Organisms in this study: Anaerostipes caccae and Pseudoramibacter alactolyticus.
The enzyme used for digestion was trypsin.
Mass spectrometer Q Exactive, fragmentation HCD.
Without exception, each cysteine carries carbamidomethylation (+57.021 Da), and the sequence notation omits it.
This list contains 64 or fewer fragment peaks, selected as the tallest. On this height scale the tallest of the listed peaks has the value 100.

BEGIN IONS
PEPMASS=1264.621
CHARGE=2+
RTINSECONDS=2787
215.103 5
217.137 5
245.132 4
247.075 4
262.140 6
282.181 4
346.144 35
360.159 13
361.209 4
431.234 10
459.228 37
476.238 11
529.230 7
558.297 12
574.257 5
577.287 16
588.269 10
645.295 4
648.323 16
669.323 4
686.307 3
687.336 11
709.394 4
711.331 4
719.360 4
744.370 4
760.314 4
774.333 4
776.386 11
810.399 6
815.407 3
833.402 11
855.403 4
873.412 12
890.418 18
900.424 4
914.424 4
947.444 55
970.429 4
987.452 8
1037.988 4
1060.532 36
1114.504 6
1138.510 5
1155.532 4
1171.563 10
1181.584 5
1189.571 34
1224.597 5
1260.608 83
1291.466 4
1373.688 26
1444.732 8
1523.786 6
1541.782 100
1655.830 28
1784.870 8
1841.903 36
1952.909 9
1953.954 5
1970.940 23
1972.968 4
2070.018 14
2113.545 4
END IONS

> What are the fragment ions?
262.140  y2+
361.209  y3+
476.238  y4+
577.287  y5+
648.323  y6+
719.360  y7+
776.386  y8+
833.402  y9+
890.418  y10+
947.444  y11+
1060.532  y12+
1189.571  y13+
1260.608  y14+
1373.688  y15+
1444.732  y16+
1541.782  y17+
1655.830  y18+
1784.870  y19+
1841.903  y20+
1970.940  y21+
2070.018  y22+
215.103  b2+
346.144  b3+
459.228  b4+
558.297  b5+
687.336  b6+
744.370  b7+
873.412  b8+
987.452  b9+
1155.532  b11+
1171.563  y13-H2O+
1523.786  y17-H2O+
1952.909  y21-H2O+
669.323  b6-H2O+
855.403  b8-H2O+
970.429  b9-NH3+
1138.510  b11-NH3+
431.234  a4+
217.137  MI-CO internal
245.132  MI internal
247.075  DM internal
282.181  PAI internal
360.159  DMI internal

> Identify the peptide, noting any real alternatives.
  VDMIVEGENPAIAELGGGGAATDVDK, probability 99%

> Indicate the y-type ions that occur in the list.
y2, y3, y4, y5, y6, y7, y8, y9, y10, y11, y12, y13, y14, y15, y16, y17, y18, y19, y20, y21 and y22.

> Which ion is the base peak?
The peak at m/z 1541.782 belongs to y17+, i.e. the last 17 residues (PAIAELGGGGAATDVDK), charge 1+.

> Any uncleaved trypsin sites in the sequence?
It has none.